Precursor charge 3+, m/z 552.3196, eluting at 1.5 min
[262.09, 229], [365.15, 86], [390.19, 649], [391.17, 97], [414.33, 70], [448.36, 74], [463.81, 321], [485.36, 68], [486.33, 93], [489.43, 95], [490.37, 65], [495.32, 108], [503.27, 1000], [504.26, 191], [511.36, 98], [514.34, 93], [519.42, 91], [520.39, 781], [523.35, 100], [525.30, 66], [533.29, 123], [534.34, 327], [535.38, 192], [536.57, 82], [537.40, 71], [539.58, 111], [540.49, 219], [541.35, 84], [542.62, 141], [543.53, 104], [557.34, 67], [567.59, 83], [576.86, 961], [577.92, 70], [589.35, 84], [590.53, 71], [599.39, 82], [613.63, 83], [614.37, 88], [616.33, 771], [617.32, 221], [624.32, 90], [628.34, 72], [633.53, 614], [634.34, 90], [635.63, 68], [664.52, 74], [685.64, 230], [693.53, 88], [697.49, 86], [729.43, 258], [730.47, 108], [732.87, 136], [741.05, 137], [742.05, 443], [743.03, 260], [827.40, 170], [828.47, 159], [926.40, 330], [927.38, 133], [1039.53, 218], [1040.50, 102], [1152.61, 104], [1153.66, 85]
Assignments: 262.09 (y2), 390.19 (y3), 503.27 (y4), 616.33 (y5), 729.43 (y6), 365.15 (y6²⁺), 828.47 (y7), 514.34 (y9²⁺), 685.64 (y13²⁺), 742.05 (y14²⁺), 557.34 (b6), 628.34 (b7), 827.40 (b9), 414.33 (b9²⁺), 926.40 (b10), 463.81 (b10²⁺), 1039.53 (b11), 520.39 (b11²⁺), 1152.61 (b12), 576.86 (b12²⁺), 633.53 (b13²⁺), 697.49 (b14²⁺), 741.05 (b15²⁺), 485.36 (y4-H2O), 511.36 (b11-H2O²⁺), 624.32 (b13-H2O²⁺), 599.39 (y11²⁺ or y5-NH3), 391.17 (y3+i), 504.26 (y4+i), 617.32 (y5+i), 730.47 (y6+i), 927.38 (b10+i), 1040.50 (b11+i), 1153.66 (b12+i)
Candidate: ATLGDVAAQVLLLQSR
Assignment confidence: near certain
Also possible: none
Formula: C72H127N21O23; Theoretical neutral mass: 1653.9414 Da; Precursor error: -2.7 ppm; Matched intensity: 73%; Bond coverage: 11 of 15; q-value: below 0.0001; Neutral mass: 1653.937 Da; Residues the ladder does not order: A1-T2, G4-V6, A8-Q9

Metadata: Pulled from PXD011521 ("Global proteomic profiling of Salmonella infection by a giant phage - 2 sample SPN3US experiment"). The proteins had been digested by trypsin. Spectra from LTQ Orbitrap Velos. Fragment m/z values are accurate only to about 0.5.